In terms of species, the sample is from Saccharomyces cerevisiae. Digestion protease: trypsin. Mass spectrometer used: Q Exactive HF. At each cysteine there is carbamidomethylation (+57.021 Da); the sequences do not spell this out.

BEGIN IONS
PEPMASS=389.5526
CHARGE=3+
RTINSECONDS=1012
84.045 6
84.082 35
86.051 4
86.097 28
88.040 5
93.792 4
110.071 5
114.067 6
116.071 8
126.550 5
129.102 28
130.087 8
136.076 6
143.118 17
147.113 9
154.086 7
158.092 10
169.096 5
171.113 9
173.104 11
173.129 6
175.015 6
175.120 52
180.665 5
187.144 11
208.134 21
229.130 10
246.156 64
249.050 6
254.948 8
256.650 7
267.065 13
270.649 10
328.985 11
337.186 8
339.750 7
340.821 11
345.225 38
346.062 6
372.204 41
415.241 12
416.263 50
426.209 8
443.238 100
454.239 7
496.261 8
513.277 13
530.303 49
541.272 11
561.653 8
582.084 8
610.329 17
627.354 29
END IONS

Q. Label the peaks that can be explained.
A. 175.12 is y1, 246.16 is y2, 345.23 is y3, 416.26 is y4, 530.30 is y5, 627.35 is y6, 372.20 is b3, 443.24 is b4, 270.65 is b5²⁺, 158.09 is y1-NH3, 229.13 is y2-NH3, 513.28 is y5-NH3, 610.33 is y6-NH3, 426.21 is b4-NH3, 415.24 is a4, 143.12 is AV-CO internal, 169.10 is AP internal, 171.11 is AV internal

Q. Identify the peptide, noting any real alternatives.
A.
- NTRAPPNAVAR (confidence 99%)